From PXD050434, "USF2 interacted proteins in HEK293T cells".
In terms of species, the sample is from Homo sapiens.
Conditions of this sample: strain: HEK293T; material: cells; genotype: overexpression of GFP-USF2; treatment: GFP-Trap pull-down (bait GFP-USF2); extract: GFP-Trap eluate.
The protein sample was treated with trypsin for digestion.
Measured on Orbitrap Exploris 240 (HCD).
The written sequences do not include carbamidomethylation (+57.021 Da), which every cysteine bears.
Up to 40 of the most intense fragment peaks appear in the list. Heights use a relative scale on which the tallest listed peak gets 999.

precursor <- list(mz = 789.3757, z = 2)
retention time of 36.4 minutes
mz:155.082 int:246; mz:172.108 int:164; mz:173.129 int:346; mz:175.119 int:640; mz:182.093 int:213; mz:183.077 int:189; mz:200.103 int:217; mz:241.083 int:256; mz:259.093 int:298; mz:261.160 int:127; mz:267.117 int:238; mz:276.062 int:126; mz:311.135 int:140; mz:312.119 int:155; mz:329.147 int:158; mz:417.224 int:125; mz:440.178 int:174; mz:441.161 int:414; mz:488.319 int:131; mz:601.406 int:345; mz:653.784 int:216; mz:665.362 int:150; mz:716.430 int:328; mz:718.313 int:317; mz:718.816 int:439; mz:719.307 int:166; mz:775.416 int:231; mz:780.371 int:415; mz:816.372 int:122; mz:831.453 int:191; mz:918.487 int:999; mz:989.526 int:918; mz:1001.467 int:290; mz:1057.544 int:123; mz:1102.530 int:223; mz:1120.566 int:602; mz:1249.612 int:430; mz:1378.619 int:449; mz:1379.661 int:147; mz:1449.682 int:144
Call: QAEEMASDDLSLIR
Assignment confidence: 99%
Modifications: none
Chemical formula: C64H108N18O26S
Precursor error: -2.2 ppm
Bonds covered: 11 of 13
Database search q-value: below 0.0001
Protein: Baculoviral IAP repeat-containing protein 2 (BIRC2, Q13490)
Organism: Homo sapiens
Precursor neutral mass: 1576.737 Da
Residues the ladder does not order: S11-I13
Ion assignments: 172.108 is a2, 175.119 is y1, 182.093 is b2-H2O, 183.077 is b2-NH3, 200.103 is b2, 241.083 is internal EE-H2O, 259.093 is internal EE, 311.135 is b3-H2O, 312.119 is b3-NH3, 329.147 is b3, 440.178 is b4-H2O, 441.161 is b4-NH3, 488.319 is y4, 601.406 is y5, 716.430 is y6, 780.371 is parent-H2O^2, 831.453 is y7, 918.487 is y8, 989.526 is y9, 1120.566 is y10, 1249.612 is y11, 1449.682 is y13